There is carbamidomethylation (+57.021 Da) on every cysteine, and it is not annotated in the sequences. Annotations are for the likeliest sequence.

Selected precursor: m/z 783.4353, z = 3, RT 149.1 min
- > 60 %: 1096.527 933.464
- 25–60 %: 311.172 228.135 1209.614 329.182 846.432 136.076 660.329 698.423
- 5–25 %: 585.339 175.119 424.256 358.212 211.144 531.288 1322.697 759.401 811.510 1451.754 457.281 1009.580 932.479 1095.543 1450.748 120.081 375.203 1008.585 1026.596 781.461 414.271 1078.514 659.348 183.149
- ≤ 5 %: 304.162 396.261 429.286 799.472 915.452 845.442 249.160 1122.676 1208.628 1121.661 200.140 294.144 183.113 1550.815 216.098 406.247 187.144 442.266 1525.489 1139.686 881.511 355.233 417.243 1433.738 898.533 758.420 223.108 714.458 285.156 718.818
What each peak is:
m/z 175.119: y1
m/z 304.162: y2
m/z 417.243: y3
m/z 531.288: y4
m/z 660.329: y5
m/z 759.401: y6
m/z 846.432: y7
m/z 933.464: y8
m/z 1096.527: y9
m/z 1209.614: y10
m/z 1322.697: y11
m/z 1450.748: y12
m/z 228.135: b2
m/z 329.182: b3
m/z 442.266: b4
m/z 799.472: b7
m/z 898.533: b8
m/z 1026.596: b9
m/z 1139.686: b10
m/z 915.452: y8-18
m/z 1078.514: y9-18
m/z 1433.738: y12-17
m/z 311.172: b3-18
m/z 424.256: b4-18
m/z 781.461: b7-18
m/z 881.511: b8-17
m/z 1008.585: b9-18
m/z 1009.580: b9-17
m/z 1121.661: b10-18
m/z 200.140: a2
m/z 414.271: a4
m/z 183.149: internal IP-28
m/z 211.144: internal IP
m/z 216.098: internal NT
m/z 355.233: internal QLL
m/z 358.212: internal PLF
m/z 375.203: internal FVQ
m/z 457.281: internal PLFV
m/z 585.339: internal PLFVQ
m/z 698.423: internal PLFVQL
m/z 120.081: F immonium
m/z 136.076: Y immonium
m/z 1451.754: y12+i
First choice: LNTIPLFVQLLYSSVENIQ(deam)R [confident]
Mods: deamidation on Q19
Molecular formula: C108H174N26O32
Monoisotopic mass: 2347.2787 Da
Precursor error: +2.3 ppm
Explained intensity: 88%
From protein: Junction plakoglobin (JUP, P14923)
Species: Homo sapiens
Neutral mass: 2347.284 Da

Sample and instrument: Derived from Homo sapiens. Enzyme used for proteolysis: trypsin. Fragmentation type: HCD.